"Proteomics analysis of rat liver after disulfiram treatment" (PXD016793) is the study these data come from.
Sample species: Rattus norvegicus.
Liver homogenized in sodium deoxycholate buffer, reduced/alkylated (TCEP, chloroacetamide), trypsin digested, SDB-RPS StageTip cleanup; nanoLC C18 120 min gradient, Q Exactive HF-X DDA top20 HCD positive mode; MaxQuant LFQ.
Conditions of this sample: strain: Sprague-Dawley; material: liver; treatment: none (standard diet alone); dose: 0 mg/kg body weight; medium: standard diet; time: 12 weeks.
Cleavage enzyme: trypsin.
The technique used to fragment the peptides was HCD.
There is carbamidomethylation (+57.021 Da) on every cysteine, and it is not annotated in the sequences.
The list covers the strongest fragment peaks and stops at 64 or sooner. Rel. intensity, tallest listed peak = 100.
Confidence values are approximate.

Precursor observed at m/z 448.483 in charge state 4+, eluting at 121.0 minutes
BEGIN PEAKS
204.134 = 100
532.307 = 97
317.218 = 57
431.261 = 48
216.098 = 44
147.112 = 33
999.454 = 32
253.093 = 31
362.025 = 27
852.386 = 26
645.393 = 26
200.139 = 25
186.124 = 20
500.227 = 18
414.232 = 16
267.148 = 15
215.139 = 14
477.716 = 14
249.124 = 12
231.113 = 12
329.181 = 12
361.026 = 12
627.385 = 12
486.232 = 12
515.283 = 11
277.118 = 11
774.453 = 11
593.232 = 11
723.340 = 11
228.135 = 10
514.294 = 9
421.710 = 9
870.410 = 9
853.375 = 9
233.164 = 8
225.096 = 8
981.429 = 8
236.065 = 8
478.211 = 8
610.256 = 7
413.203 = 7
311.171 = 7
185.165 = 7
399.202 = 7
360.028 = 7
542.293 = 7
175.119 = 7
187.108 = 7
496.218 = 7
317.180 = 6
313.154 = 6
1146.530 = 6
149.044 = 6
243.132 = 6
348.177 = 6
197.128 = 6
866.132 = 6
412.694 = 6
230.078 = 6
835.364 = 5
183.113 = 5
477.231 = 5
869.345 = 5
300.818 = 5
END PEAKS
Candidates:
* DHKDNLEFFLTNLGK (99%)
Molecular formula: C81H123N21O25
Calculated mass: 1789.8999 Da
Matched intensity: 76%
Cleavages seen: 12 of 14
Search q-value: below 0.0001
Species: Rattus norvegicus
Observed mass: 1789.903 Da
Residues whose order the peaks leave open: D1-H2, K3-D4
Peak labels: 147.112 = y1+, 186.124 = y2-H2O+, 187.108 = y2-NH3+, 197.128 = internal-LT-H2O, 200.139 = internal-NL-CO, 204.134 = y2+, 215.139 = internal-LT, 216.098 = internal-TN, 225.096 = a2+, 228.135 = internal-NL, 230.078 = internal-DN, 243.132 = internal-LE, 249.124 = internal-EF-CO, 253.093 = b2+, 277.118 = internal-EF, 311.171 = internal-LTN-H2O, 317.218 = y3+, 329.181 = internal-LTN, 414.232 = y4-NH3+, 431.261 = y4+, 478.211 = b4-H2O+, 496.218 = b4+, 500.227 = b8++, 514.294 = y5-H2O+, 515.283 = y5-NH3+, 532.307 = y5+, 593.232 = b5-NH3+, 610.256 = b5+, 627.385 = y6-H2O+, 645.393 = y6+, 723.340 = b6+, 774.453 = y7-H2O+, 835.364 = b7-NH3+, 852.386 = b7+, 999.454 = b8+, 1146.530 = b9+